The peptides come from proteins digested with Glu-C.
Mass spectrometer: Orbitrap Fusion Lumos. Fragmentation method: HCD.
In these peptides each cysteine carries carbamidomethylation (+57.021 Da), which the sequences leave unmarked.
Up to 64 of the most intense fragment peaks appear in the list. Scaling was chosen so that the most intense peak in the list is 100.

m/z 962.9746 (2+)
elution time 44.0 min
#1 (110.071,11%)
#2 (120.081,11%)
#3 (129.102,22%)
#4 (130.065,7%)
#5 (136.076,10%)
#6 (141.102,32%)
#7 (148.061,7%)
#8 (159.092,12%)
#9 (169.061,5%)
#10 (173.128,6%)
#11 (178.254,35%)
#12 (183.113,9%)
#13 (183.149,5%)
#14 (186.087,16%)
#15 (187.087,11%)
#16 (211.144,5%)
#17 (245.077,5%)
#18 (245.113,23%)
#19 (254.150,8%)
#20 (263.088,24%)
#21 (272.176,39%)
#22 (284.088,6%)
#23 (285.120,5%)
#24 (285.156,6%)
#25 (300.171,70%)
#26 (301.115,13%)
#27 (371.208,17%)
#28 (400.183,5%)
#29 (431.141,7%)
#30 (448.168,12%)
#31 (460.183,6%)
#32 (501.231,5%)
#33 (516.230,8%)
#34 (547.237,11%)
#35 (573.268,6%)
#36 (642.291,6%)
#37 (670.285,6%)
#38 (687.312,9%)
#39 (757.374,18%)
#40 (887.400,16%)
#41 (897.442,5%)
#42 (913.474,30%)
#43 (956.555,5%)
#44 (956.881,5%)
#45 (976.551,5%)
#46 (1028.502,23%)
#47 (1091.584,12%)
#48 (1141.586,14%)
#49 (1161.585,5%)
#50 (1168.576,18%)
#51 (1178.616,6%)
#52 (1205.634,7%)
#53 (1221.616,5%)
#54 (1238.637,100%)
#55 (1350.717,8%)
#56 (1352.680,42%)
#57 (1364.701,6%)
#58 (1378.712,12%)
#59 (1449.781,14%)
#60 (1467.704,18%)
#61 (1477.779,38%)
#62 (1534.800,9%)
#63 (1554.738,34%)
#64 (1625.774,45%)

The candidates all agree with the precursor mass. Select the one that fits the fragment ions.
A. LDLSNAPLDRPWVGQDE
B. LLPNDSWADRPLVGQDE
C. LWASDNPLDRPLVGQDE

Candidate C: LWASDNPLDRPLVGQDE. The b and y ion matches total 7 for A, 12 for B and 22 for C.

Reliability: secure, 99%
Ions assigned: y11 at 1238.637, b2 at 300.171, y15 at 1625.774, y12 at 1352.680, a2 at 272.176, b13 at 1477.779, y14 at 1554.738, y8 at 913.474, y2 at 263.088, y9 at 1028.502, y13 at 1467.704, y7 at 757.374, b10 at 1168.576, b3 at 371.208, int. GQ at 186.087, a13 at 1449.781, y10 at 1141.586, int. GQD at 301.115, imm. W at 159.092, b12 at 1378.712, y4 at 448.168, y5 at 547.237, b14 at 1534.800, b6 at 687.312, a12 at 1350.717, y4-NH3 at 431.141, y1 at 148.061, b6-NH3 at 670.285, int. VGQ at 285.156, b5 at 573.268, int. WASD at 460.183, int. PL-CO at 183.149, b8 at 897.442, y2-H2O at 245.077, y11-NH3 at 1221.616, int. VGQD at 400.183, int. PL at 211.144